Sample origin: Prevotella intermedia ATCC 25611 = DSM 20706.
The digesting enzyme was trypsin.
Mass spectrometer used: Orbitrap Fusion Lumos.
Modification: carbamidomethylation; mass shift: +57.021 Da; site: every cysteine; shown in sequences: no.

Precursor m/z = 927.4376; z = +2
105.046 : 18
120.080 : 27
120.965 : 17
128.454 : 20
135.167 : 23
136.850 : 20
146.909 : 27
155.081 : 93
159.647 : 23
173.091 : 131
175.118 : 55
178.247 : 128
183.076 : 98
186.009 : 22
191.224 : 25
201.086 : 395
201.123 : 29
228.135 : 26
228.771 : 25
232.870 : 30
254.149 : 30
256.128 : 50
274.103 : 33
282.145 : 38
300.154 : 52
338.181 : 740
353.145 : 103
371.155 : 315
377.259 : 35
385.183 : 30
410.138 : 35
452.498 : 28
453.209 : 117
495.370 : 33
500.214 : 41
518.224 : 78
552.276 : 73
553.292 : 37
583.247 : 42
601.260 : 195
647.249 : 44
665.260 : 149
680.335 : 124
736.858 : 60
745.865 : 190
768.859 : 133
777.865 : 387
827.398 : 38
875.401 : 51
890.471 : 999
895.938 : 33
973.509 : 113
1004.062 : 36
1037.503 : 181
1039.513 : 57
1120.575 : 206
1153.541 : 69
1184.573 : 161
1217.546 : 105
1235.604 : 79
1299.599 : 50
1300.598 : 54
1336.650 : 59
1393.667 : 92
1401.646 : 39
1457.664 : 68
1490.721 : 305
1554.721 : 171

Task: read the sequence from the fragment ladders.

The precursor appears at m/z 927.4376 with charge 2+; its neutral mass is 1852.861 Da.

The y ions, taken from the C-terminus, build up from water plus a proton (19.018):
y1 175.118: +156.100 = R
y2 338.181: +163.063 = Y
y3 453.209: +115.028 = D
y4 552.276: +99.067 = V
y5 680.335: +128.059 = Q
y7 890.471: +210.136 = tentatively L/I + P, order unknown
y8 1037.503: +147.032 = M(+15.99)
y9 1184.573: +147.070 = F
y10 1299.599: +115.026 = D
y12 1457.664: +158.065 = tentatively A + S, or G + T, order unknown
y13 1554.721: +97.057 = P
The gap from the last y ion to the whole peptide (MH+) is 299.15, which corresponds to tentatively L/I + W, order unknown

b ladder (N-terminus first), start = proton (1.007):
b2 201.086: +200.079 = tentatively A + E, order unknown
b3 300.154: +99.068 = V

Partial sequence: [200.079 Da]VP[158.065 Da]DFM[+15.9949][210.136 Da]QVDYR.

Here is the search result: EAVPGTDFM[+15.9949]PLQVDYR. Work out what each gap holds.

200.079 Da is EA, whose residues add up to 200.080.
158.065 Da is GT, whose residues add up to 158.069.
210.136 Da is PL, whose residues add up to 210.137.
Calculated mass 1852.867 Da; observed 1852.861 Da.

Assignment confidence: secure
Fragment annotation:
y7	890.471
y2	338.181
b2	201.086
y13^2+	777.865
internal PGTD	371.155
y13-64	1490.721
y9-64	1120.575
y13-64^2+	745.865
y8	1037.503
y13	1554.721
y9	1184.573
internal PGTDFM[+15.9949]	665.260
y13-18^2+	768.859
a2	173.091
y5	680.335
y3	453.209
y8-64	973.509
b2-18	183.076
internal PG	155.081
y12-64	1393.667
y10-64	1235.604
internal PGTDF	518.224
y4	552.276
y12	1457.664
y11-64	1336.650
y1	175.118
y10 isotope	1300.598
b3	300.154
y10	1299.599
internal PGT	256.128
y14^2+	827.398
b3-18	282.145
internal DFM[+15.9949]	410.138
internal GTD	274.103
internal VPG	254.149
immonium F	120.080
internal QV	228.135